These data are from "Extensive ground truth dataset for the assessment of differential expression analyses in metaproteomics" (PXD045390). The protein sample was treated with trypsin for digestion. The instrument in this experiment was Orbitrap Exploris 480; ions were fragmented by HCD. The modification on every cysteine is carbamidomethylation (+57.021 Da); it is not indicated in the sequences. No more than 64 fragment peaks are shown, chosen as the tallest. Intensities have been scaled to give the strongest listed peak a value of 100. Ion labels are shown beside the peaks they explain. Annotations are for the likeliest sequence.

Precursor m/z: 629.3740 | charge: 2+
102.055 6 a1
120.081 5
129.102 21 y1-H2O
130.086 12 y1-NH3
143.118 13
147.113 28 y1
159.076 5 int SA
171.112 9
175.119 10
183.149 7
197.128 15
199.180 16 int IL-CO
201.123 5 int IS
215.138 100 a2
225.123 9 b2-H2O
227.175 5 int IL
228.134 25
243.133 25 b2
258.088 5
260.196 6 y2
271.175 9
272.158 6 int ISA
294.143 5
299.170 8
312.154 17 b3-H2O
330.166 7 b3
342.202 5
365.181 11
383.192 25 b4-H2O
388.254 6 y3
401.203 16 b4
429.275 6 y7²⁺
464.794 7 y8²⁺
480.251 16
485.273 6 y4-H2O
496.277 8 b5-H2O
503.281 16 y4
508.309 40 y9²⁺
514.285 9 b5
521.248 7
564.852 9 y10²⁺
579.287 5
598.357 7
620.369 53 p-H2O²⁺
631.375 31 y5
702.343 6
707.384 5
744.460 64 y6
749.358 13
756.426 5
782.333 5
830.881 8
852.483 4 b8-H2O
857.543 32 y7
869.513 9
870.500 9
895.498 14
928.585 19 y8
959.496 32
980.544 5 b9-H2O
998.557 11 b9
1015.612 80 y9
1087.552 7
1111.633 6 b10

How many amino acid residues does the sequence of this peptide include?
11 residues in total.

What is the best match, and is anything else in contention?
EISAILKDQIK, 99%

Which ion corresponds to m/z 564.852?
mz=564.852; ion=y10²⁺; description=the last 10 residues (ISAILKDQIK), charge 2+